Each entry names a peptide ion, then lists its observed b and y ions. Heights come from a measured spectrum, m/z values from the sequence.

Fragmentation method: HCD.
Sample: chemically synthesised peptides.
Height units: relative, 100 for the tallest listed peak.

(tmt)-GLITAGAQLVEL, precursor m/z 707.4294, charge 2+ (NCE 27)
261.145	16	y2
360.213	14	y3
400.276	2	b2
473.297	5	y4
513.360	20	b3
601.356	2	y5
614.407	16	b4
672.393	7	y6
685.445	27	b5
742.466	36	b6
813.503	34	b7
941.562	100	b8
1054.646	52	b9
1153.714	41	b10

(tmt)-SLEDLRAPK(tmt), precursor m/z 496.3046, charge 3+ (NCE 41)
237.168	12	y2²⁺
317.202	20	b1
350.737	4	y4²⁺
376.276	25	y1
407.279	100	y5²⁺
430.286	13	b2
464.793	4	y6²⁺
472.274	6	b6²⁺
473.328	50	y2
529.314	2	y7²⁺
544.366	22	y3
559.329	24	b3
585.856	2	y8²⁺
674.356	82	b4
787.440	4	b5

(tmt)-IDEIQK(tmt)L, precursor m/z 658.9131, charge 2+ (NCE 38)
343.254	59	b1
458.281	100	b2
489.360	44	y2
587.324	86	b3
593.366	49	b6²⁺
617.418	50	y3
700.408	46	b4
730.502	30	y4
828.466	39	b5
859.545	44	y5
974.572	53	y6

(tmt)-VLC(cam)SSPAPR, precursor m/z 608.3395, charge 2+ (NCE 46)
175.119	79	y1
272.172	46	y2
329.239	100	b1
343.209	5	y3
440.262	44	y4
442.323	61	b2
527.294	19	y5
602.353	49	b3
614.326	19	y6
689.385	47	b4
774.356	21	y7
776.417	54	b5
887.440	32	y8
944.507	5	b7

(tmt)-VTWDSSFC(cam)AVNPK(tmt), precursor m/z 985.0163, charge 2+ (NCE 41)
329.239	49	b1
376.276	37	y1
430.286	32	b2
473.328	100	y2
587.371	19	y3
616.366	8	b3
686.440	5	y4
731.393	52	b4
757.477	3	y5
818.425	16	b5
905.457	21	b6
917.508	3	y6
1052.525	11	b7
1212.556	15	b8
1238.640	1	y9
1283.593	9	b9
1382.661	2	b10
1496.704	1	b11

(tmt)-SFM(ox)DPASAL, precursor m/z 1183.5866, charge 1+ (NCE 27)
317.202	4	b1
458.261	4	y5
464.271	6	b2
611.306	8	b3
726.333	100	b4
823.386	1	b5
867.392	2	y8
894.423	10	b6
981.455	12	b7
1052.492	18	b8

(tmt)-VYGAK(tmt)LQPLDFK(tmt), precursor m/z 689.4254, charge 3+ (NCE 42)
329.239	65	b1
376.276	40	y1
424.758	1	y5²⁺
489.313	44	b5²⁺
492.302	20	b2
523.344	100	y2
545.855	26	b6²⁺
549.323	14	b3
609.884	44	b7²⁺
620.361	17	b4
638.371	25	y3
658.411	2	b8²⁺
714.953	3	b9²⁺
723.958	3	y8²⁺
751.455	9	y4
759.476	1	y9²⁺
772.466	16	b10²⁺
787.987	5	y10²⁺
848.508	54	y5
869.519	8	y11²⁺
976.567	5	y6
977.618	8	b5
1089.651	4	y7
1090.703	6	b6
1218.761	5	b7